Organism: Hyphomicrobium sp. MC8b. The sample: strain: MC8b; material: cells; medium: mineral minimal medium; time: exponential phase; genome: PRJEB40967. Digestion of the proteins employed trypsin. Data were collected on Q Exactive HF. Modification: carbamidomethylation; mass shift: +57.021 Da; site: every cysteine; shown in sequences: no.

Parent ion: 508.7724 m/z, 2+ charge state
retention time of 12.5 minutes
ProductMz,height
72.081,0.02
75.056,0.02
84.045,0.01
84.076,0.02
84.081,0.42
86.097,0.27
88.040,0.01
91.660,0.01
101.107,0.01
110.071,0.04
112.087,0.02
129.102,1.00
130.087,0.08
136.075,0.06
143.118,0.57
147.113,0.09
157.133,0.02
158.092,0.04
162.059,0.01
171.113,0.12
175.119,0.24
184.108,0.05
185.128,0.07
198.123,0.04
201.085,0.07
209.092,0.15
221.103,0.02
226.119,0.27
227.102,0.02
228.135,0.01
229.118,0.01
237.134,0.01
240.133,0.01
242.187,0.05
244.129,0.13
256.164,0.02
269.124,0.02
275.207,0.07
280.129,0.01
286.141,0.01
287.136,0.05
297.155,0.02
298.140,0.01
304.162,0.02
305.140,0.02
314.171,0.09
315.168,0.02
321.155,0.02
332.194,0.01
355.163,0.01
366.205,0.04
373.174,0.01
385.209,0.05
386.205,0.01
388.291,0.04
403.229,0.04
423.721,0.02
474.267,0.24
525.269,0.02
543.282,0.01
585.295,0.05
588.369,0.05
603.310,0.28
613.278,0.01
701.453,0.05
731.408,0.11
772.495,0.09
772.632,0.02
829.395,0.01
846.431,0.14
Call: GIDKEAVER (0.99)
Mods: none
Molecular formula: C42H73N13O16
Precursor error: +0.4 ppm
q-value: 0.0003
Precursor neutral mass: 1015.530 Da
Assigned peaks: 72.081 (immonium V) | 84.045 (immonium E-H2O) | 84.081 (immonium K-NH3) | 86.097 (immonium L/I) | 88.040 (immonium D) | 101.107 (immonium K) | 112.087 (immonium R-NH3) | 143.118 (a2) | 158.092 (y1-NH3) | 171.113 (b2) | 175.119 (y1) | 201.085 (int(EA)) | 229.118 (int(ID)) | 286.141 (b3) | 287.136 (y2-NH3) | 304.162 (y2) | 355.163 (int(DKE-H2O)) | 366.205 (y6²⁺) | 373.174 (int(DKE)) | 386.205 (y3-NH3) | 403.229 (y3) | 423.721 (y7²⁺) | 474.267 (y4) | 525.269 (b5-H2O) | 543.282 (b5) | 585.295 (y5-H2O) | 603.310 (y5) | 731.408 (y6) | 846.431 (y7)
Probable co-eluting peptide: DKALAELKK, 2+, precursor 508.31. Ions: 147.113 (y1) | 244.129 (b2) | 275.207 (y2) | 315.168 (b3) | 388.291 (y3) | 588.369 (y5) | 701.453 (y6) | 772.495 (y7)